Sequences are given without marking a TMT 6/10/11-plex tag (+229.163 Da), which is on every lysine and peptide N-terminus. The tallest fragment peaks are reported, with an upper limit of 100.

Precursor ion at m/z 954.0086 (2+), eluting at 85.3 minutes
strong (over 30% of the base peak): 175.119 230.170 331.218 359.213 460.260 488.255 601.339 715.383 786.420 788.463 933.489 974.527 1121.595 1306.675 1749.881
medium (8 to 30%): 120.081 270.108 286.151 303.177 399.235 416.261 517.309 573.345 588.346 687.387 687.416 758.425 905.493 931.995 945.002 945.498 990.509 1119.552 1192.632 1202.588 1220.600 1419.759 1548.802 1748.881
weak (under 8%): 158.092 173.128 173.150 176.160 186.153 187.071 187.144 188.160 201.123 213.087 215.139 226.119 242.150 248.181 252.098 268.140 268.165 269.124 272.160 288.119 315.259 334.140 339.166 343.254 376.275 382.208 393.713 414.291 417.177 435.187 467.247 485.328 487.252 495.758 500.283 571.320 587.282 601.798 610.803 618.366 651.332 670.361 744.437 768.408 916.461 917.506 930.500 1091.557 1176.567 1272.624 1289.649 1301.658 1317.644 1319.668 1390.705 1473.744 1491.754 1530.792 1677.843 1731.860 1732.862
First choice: EELNAFGETVATLQR 0.99
Chemical formula: C80[13C]4H136N21[15N]O28; Calculated monoisotopic mass: 1905.9999 Da; Precursor mass error: +1.4 ppm; Share of listed intensity explained: 84%; Organism: Drosophila melanogaster; Measured neutral mass: 1906.003 Da; Order taken from the database: none
Fragment matches: 488.255 b2, 715.383 b4, 786.420 b5, 230.170 cleaved tag, 359.213 b1, 175.119 y1, 933.489 b6, 601.339 b3, 460.260 a2, 974.527 y9, 331.218 a1, 1121.595 y10, 1306.675 y12, 788.463 y7, 1119.552 b8, 1192.632 y11, 945.498 parent-NH3²⁺, 1419.759 y13, 286.151 y2-NH3, 990.509 b7, 1220.600 b9, 573.345 a3, 588.346 y5, 1548.802 y14, 758.425 a5, 1202.588 b9-H2O, 945.002 parent-H2O²⁺, 687.387 a4, 517.309 y4, 905.493 a6, 120.081 F immonium, 416.261 y3, 303.177 y2, 687.416 y6, 270.108 internal GET-H2O, 399.235 y3-NH3, 1319.668 b10, 1390.705 b11, 1289.649 y12-NH3, 158.092 y1-NH3, 917.506 y8, 242.150 internal LQ, 1091.557 a8, 1301.658 b10-H2O, 500.283 y4-NH3, 187.071 internal GE, 288.119 internal GET, 187.144 internal TL-CO, 571.320 y5-NH3, 334.140 internal FGE, 215.139 internal TL, 272.160 internal TVA, 1473.744 b12-H2O, 1530.792 y14-H2O, 201.123 internal TV, 173.128 internal TV-CO, 1491.754 b12, 768.408 b5-H2O, 916.461 b6-NH3, 435.187 internal FGET

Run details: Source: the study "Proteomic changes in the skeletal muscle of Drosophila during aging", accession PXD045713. Organism: Drosophila melanogaster. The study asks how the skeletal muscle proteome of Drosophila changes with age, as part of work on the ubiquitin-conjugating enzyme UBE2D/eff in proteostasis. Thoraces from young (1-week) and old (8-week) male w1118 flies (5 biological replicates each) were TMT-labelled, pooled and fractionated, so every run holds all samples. The sample: run type: fraction series; strain: w1118; material: thorax (skeletal muscle), male; mixed conditions: age 1 week and 8 weeks; fraction: 14. Digestion was done with trypsin. Spectra were recorded on Orbitrap Fusion using HCD fragmentation.